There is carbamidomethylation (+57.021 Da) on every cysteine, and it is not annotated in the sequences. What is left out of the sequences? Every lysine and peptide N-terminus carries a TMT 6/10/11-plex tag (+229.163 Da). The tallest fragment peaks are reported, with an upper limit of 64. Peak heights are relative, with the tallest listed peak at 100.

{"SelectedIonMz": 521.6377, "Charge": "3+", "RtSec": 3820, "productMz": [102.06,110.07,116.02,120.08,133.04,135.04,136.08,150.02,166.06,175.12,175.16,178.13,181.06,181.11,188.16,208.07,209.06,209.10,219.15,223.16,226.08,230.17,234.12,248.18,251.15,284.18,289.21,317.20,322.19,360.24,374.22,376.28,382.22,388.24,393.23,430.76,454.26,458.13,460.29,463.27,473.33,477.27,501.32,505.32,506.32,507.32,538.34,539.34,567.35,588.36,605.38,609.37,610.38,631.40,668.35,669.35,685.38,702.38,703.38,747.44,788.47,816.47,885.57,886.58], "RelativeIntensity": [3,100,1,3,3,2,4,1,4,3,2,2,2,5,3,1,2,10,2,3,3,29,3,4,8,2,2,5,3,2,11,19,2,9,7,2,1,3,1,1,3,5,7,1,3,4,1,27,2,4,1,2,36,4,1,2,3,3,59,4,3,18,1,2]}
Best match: MAVERELEK 75%
Interpreted peaks: 102.06 [immonium E] | 230.17 [whole tag] | 374.22 [y(4)(2+)] | 376.28 [y(1)] | 505.32 [y(2)] | 747.44 [y(4)] | 788.47 [a(5)] | 816.47 [b(5)]

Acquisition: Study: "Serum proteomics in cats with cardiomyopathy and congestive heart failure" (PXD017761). Sample origin: Felis catus. The study looks for serum protein biomarkers of feline primary cardiomyopathy with congestive heart failure. Serum from cats with cardiomyopathy and congestive heart failure, cats with asymptomatic cardiomyopathy and healthy cats was compared by TMT-based quantitative proteomics. Each run is a TMT sixplex pool of five samples plus a pooled internal standard. Experimental condition: material: serum. Protease used: trypsin. Spectra from Q Exactive.